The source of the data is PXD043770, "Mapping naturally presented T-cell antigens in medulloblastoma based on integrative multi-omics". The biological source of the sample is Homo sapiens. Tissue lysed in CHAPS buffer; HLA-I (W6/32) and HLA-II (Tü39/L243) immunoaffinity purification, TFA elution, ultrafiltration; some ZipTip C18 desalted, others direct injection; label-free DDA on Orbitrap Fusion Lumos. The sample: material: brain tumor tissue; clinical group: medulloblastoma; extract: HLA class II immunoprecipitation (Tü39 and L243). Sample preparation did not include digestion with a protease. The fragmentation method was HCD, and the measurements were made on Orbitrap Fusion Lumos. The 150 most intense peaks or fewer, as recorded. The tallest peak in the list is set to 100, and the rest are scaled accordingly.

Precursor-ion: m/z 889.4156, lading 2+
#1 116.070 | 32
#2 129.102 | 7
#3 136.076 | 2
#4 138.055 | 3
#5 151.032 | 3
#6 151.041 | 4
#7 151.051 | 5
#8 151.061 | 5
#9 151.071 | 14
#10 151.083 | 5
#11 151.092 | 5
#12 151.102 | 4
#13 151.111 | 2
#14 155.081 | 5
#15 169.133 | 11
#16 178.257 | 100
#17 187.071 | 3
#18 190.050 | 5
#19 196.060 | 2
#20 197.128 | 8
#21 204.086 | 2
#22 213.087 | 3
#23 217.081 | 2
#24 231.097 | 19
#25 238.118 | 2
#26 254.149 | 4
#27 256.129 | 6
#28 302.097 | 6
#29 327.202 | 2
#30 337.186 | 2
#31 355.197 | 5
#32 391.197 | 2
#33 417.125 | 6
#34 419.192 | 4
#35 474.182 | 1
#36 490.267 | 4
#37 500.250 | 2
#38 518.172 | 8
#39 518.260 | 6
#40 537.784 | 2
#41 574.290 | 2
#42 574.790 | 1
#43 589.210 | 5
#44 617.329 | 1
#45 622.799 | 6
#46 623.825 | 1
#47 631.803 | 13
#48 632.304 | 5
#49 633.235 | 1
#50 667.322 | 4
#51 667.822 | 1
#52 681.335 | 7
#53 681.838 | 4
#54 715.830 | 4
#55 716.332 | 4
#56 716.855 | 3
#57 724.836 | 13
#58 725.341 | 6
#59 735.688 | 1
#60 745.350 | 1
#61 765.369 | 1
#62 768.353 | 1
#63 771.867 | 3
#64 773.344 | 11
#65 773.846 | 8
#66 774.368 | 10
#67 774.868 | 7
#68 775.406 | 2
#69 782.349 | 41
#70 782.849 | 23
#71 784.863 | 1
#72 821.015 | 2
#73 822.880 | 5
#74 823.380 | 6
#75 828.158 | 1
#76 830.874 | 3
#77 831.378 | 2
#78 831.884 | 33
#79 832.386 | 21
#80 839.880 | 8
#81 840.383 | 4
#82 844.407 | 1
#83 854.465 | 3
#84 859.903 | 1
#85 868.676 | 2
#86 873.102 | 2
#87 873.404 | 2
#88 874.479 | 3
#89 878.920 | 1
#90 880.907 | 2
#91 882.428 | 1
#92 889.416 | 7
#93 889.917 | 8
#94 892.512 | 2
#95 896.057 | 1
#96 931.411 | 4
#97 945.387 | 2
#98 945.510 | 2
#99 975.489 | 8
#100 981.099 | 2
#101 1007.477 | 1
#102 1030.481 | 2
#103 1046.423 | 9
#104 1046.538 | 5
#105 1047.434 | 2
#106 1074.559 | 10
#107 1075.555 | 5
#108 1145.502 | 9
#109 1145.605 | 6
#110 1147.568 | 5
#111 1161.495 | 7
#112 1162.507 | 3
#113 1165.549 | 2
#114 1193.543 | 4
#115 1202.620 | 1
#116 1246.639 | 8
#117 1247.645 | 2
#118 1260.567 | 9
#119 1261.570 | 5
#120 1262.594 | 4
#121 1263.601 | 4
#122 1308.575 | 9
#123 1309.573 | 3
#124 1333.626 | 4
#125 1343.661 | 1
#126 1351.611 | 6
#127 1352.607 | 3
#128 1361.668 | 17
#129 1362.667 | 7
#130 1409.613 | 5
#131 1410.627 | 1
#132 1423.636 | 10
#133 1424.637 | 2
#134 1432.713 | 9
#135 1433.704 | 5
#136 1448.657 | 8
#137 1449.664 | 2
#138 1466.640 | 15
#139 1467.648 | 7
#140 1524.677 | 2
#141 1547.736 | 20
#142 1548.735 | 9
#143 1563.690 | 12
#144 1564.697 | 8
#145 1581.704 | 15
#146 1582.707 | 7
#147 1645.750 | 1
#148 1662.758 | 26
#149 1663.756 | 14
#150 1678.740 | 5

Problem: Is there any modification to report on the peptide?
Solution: Negative.

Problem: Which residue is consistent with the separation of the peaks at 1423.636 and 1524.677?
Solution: The two peaks differ by 101.041; this matches threonine (T), residue mass 101.048.

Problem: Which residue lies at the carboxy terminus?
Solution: Proline, written P.

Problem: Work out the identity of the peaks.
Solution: 116.070 -> y1; 231.097 -> y2; 633.235 -> y6; 1161.495 -> y11; 1260.567 -> y12; 1423.636 -> y13; 1524.677 -> y14; 1581.704 -> y15; 1678.740 -> y16; 839.880 -> y16²⁺; 197.128 -> b2; 254.149 -> b3; 355.197 -> b4; 518.260 -> b5; 617.329 -> b6; 874.479 -> b8; 945.510 -> b9; 1074.559 -> b10; 537.784 -> b10²⁺; 1246.639 -> b12; 623.825 -> b12²⁺; 1361.668 -> b13; 681.335 -> b13²⁺; 1432.713 -> b14; 716.855 -> b14²⁺; 1547.736 -> b15; 774.368 -> b15²⁺; 1662.758 -> b16; 831.884 -> b16²⁺; 213.087 -> y2-H2O; 1563.690 -> y15-H2O; 782.349 -> y15-H2O²⁺; 830.874 -> y16-H2O²⁺; 337.186 -> b4-H2O; 500.250 -> b5-H2O; 1343.661 -> b13-H2O; 765.369 -> b15-H2O²⁺; 822.880 -> b16-H2O²⁺; 169.133 -> a2; 327.202 -> a4; 490.267 -> a5; 880.907 -> prec-NH3²⁺; 889.416 -> prec²⁺; 155.081 -> internal-PG; 187.071 -> internal-DA; 217.081 -> internal-TD; 238.118 -> internal-PGT-H2O; 256.129 -> internal-PGT; 302.097 -> internal-DAD; 417.125 -> internal-DADD; 419.192 -> internal-PGTY; 136.076 -> immonium Y; 681.838 -> b13²⁺+i; 774.868 -> b15²⁺+i; 782.849 -> y15-H2O²⁺+i; 823.380 -> b16-H2O²⁺+i; 831.378 -> y16-H2O²⁺+i; 832.386 -> b16²⁺+i; 840.383 -> y16²⁺+i; 889.917 -> prec²⁺+i; 1075.555 -> b10+i; 1162.507 -> y11+i; 1247.645 -> b12+i; 1261.570 -> y12+i; 1362.667 -> b13+i; 1424.637 -> y13+i; 1433.704 -> b14+i; 1548.735 -> b15+i; 1564.697 -> y15-H2O+i; 1582.707 -> y15+i; 1663.756 -> b16+i

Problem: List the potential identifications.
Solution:
#1 VPGTYVTRAEATDADDP (very high)

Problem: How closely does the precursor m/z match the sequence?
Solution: The calculated m/z equals 889.4156; accordingly, the error equals 0.0 ppm.